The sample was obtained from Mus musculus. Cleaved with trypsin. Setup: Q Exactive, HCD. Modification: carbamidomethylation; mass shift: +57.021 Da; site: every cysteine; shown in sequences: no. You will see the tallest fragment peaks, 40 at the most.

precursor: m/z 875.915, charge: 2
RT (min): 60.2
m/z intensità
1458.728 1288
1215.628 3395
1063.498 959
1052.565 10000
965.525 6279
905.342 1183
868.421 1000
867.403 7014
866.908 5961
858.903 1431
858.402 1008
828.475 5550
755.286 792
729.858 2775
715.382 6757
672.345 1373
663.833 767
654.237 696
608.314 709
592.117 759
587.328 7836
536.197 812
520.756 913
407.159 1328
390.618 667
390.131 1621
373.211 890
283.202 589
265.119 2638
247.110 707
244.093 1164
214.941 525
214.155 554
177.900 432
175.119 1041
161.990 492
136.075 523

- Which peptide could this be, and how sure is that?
  EYDQYSHLQGNQLR, probability 99%

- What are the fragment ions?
  136.075 = Imm-Y, 175.119 = y1+, 244.093 = int DQ, 265.119 = a2+, 390.131 = b3-H2O+, 407.159 = int YDQ, 536.197 = b4+, 587.328 = y5+, 608.314 = y10++, 663.833 = y11-NH3++, 672.345 = y11++, 715.382 = y6+, 729.858 = y12++, 828.475 = y7+, 866.908 = parent-H2O++, 867.403 = parent-NH3++, 905.342 = b7-H2O+, 965.525 = y8+, 1052.565 = y9+, 1215.628 = y10+, 1458.728 = y12+

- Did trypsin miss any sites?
  None.

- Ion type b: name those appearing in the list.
  b4.